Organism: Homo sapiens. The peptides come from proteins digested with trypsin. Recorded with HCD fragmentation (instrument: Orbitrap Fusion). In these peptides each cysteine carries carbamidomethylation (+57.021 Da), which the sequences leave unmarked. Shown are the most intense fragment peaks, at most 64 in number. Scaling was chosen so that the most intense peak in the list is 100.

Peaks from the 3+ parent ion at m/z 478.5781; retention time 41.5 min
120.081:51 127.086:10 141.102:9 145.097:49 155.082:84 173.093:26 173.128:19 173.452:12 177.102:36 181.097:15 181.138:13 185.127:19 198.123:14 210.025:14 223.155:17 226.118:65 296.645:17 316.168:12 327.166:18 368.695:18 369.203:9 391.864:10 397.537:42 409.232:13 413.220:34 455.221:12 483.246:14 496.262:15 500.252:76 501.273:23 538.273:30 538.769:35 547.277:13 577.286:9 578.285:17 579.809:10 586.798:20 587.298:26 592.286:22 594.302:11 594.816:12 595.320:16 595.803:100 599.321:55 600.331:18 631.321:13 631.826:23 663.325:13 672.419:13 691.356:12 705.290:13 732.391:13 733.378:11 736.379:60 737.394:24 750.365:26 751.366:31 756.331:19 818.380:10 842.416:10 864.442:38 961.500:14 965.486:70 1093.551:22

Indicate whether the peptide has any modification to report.
Yes. Modification entry: a heavy SILAC label on R13.

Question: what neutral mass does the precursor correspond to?
That works out to 1432.712 Da: (m/z − 1.00728) × 3.

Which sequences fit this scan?
- ATAPQTQHVSPMR(+10.01) - almost certain, 99%

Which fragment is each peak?
595.803 (y10 2+), 155.082 (b2-H2O), 500.252 (y4), 965.486 (y8), 226.118 (b3-H2O), 736.379 (y6), 599.321 (y5), 145.097 (a2), 397.537 (y10 3+), 864.442 (y7), 538.769 (y9-NH3 2+), 413.220 (y3), 538.273 (y9-H2O 2+), 173.093 (b2), 587.298 (y10-H2O 2+ isotope), 592.286 (internal PQTQH), 1093.551 (y9), 586.798 (y10-H2O 2+), 185.127 (y1), 368.695 (y6 2+), 327.166 (internal PQT), 483.246 (y8 2+), 547.277 (y9 2+), 631.321 (y11 2+), 455.221 (internal PQTQ), 691.356 (internal PQTQHV), 316.168 (y2), 818.380 (b8-NH3)